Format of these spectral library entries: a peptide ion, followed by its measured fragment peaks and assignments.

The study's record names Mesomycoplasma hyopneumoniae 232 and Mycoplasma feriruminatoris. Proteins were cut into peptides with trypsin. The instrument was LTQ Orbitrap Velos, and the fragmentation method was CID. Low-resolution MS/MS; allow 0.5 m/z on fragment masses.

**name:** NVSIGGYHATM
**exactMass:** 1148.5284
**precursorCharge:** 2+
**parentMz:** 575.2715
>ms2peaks
169.07=18
186.09=198 [a2+]
187.16=11
197.08=30 [b2-NH3+]
214.00=224 [b2+]
215.06=17
251.06=15
266.11=22
283.09=163 [b3-H2O+]
284.10=31
301.11=49 [b3+]
386.37=11
396.16=197 [b4-H2O+]
397.24=30
408.28=11
414.25=23 [b4+]
425.36=17
436.28=13
441.08=16
443.58=11
446.45=11
450.50=11
453.34=14
454.33=30 [b5-NH3+]
455.23=12 [b5-NH3+ 13C]
459.36=56
460.39=21
461.37=14
465.94=15
468.87=43 [y9++]
471.28=40 [b5+]
473.96=12
477.86=13
481.09=17
487.05=28
491.95=73
500.89=94 [b10++]
505.28=15
509.58=17
510.42=14
511.42=14
512.38=11
513.42=12
514.40=13
517.17=16
518.41=81 [y10++]
519.52=19
521.50=15
523.47=36
525.59=18
526.49=23
528.24=17
528.99=36
530.16=18
537.03=21
537.92=35
539.05=18
540.00=15
542.14=18
543.78=57
544.87=19
546.63=11
548.66=29
549.45=19
587.25=27
617.16=14
620.39=15
622.24=30 [y5+]
639.33=12
643.79=12
656.57=11
674.45=17
677.43=13
679.22=129 [y6+]
680.31=50 [y6+ 13C]
691.24=17
718.41=39 [y7-H2O+]
719.47=12 [y7-H2O+ 13C]
736.32=702 [y7+]
737.31=245 [y7+ 13C]
747.50=12
787.40=62
788.44=22
828.50=12
831.48=11
849.39=227 [y8+]
850.39=90 [y8+ 13C]
853.41=18
854.55=15
899.45=33 [b9+]
900.42=20 [b9+ 13C]
901.43=19
918.40=56 [y9-H2O+]
919.45=24 [y9-H2O+ 13C]
936.45=999 [y9+]
937.44=379 [y9+ 13C]
938.51=17
1000.48=91 [b10+]
1001.54=38 [b10+ 13C]
1045.46=26
How sure: 0.99

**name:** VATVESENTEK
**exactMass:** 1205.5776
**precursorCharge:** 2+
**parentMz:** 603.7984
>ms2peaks
201.12=44
226.21=43
244.15=36 [a3+]
254.13=128 [b3-H2O+]
272.13=65 [b3+]
310.16=50
311.17=36
312.21=48
325.34=122
353.22=178 [b4-H2O+]
377.39=44 [y3+]
401.05=49
482.29=130 [b5-H2O+]
483.17=55 [b5-H2O+ 13C]
488.47=40
489.28=55
491.40=81 [y4+]
492.34=48
495.54=41
500.60=198
501.30=162
509.94=660 [y9-H2O++]
510.83=38
517.59=42
518.87=263 [y9++]
521.45=46
522.48=69
523.62=37
524.30=40
525.51=39
526.43=44
527.74=77
528.98=73
531.29=52
532.17=46
534.06=44
536.65=66
537.80=105
538.71=54
539.55=72
540.42=36
541.53=97
542.51=47
545.45=230
546.51=36
548.19=48
549.12=64
550.06=103
551.03=80
552.37=45
553.26=46
554.53=138 [y10++]
555.20=64
556.28=46
557.09=37
557.92=91
559.11=171
560.35=88
561.21=50
562.39=109
563.54=103
564.54=106
566.57=101
567.50=174
568.47=253
569.45=163
570.61=239
571.51=132
572.60=104
573.45=299
574.58=147
575.59=82
576.36=40
577.13=75
578.29=37
620.33=110 [y5+]
704.50=38
707.37=600 [y6+]
708.41=124 [y6+ 13C]
734.25=37
778.60=35
791.50=42
806.47=37
812.48=40 [b8-H2O+]
818.40=117 [y7-H2O+]
819.46=61
822.53=85
823.40=48
836.43=999 [y7+]
837.41=295 [y7+ 13C]
840.56=39
865.63=57
866.57=48
877.52=36
878.45=49
935.58=213 [y8+]
936.52=78 [y8+ 13C]
977.57=49
1036.55=318 [y9+]
1037.59=99 [y9+ 13C]
How sure: 0.99

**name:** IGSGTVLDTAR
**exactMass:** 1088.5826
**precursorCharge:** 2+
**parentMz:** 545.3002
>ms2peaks
171.12=30 [b2+]
201.13=23
228.11=26
240.14=27 [b3-H2O+]
246.10=40
258.10=49
285.10=29
297.18=27 [b4-H2O+]
299.16=36
315.19=23 [b4+]
327.24=48
347.24=184 [y3+]
348.23=29
353.27=23
370.38=27
379.29=83 [y7-H2O++]
380.22=47
381.31=22
384.22=54
388.24=26
398.23=148 [b5-H2O+]
402.18=29
407.87=48
416.26=51 [b5+]
423.44=22
433.84=105
440.33=29
442.56=646
443.34=133
445.32=218 [y4-NH3+]
449.95=29
451.40=904 [y9-H2O++]
452.36=49
458.46=24
459.45=73
460.36=41
462.23=426 [y4+]
463.20=86 [y4+ 13C]
469.34=30
470.59=114
471.27=46
472.22=35
473.35=26
479.60=300
480.33=119
486.19=29
487.39=59
488.63=67
489.27=30
496.04=34
497.31=300 [b6-H2O+]
498.33=91 [b6-H2O+ 13C]
499.21=42
500.30=28
501.70=32
502.50=23
507.22=51
508.32=22
509.42=22
512.47=189
513.56=25
514.63=61
515.35=102 [b6+]
516.30=36 [b6+ 13C]
518.45=91
557.41=21 [y5-H2O+]
575.35=999 [y5+]
576.35=215 [y5+ 13C]
583.52=26
592.34=26
600.45=24
610.42=104 [b7-H2O+]
611.40=36 [b7-H2O+ 13C]
615.16=24
628.42=42 [b7+]
674.45=493 [y6+]
675.43=125 [y6+ 13C]
707.53=27
725.47=41 [b8-H2O+]
730.57=22
743.40=60 [b8+]
744.44=38
757.55=28 [y7-H2O+]
775.51=194 [y7+]
776.48=45 [y7+ 13C]
801.45=31
814.47=33 [y8-H2O+]
815.62=25
832.53=159 [y8+]
833.50=60 [y8+ 13C]
897.60=24 [b10-H2O+]
901.60=65 [y9-H2O+]
902.55=45
919.55=152 [y9+]
920.59=57 [y9+ 13C]
940.62=34
958.54=78 [y10-H2O+]
959.62=28
976.57=170 [y10+]
977.60=87 [y10+ 13C]
How sure: 0.99